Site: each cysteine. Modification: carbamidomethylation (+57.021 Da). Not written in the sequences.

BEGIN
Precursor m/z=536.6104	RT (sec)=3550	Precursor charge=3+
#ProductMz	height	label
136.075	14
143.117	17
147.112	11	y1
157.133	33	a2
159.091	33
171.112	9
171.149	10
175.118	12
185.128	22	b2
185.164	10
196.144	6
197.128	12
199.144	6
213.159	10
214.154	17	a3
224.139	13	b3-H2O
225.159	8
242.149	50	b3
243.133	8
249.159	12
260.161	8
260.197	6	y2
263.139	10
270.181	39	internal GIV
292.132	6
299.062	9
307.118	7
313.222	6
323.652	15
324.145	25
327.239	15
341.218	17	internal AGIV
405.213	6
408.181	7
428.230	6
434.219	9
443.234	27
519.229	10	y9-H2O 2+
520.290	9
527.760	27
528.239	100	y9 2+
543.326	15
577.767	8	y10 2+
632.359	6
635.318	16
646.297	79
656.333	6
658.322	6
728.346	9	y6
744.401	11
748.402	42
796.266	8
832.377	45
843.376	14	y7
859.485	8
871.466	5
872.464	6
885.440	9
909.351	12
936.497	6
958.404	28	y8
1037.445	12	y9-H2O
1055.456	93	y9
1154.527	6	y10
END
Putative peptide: LAGIVVPN[+0.9840]DGNCHLK
Probability correct: 98%
Elemental formula: C69H114N20O22S | Calculated monoisotopic mass: 1606.8137 Da | Mass error: -2.7 ppm | Share of listed intensity explained: 43% | Backbone bonds with an ion: 9 of 14 | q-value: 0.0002 | Precursor neutral mass: 1606.809 Da | Order not fixed by the main ion series: L1-A2, I4-V5, G10-H13

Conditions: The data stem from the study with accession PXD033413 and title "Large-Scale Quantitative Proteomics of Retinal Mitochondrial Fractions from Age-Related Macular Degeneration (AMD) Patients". Species sampled: Homo sapiens. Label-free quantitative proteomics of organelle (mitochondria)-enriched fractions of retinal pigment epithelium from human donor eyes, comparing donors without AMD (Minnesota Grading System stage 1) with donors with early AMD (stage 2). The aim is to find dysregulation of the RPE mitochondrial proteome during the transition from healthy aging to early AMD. Sample details: material: retinal pigment epithelium, organelle-enriched fraction; clinical group: early AMD (Minnesota Grading System stage 2). The proteins were cleaved with trypsin. The data come from Orbitrap Fusion Lumos.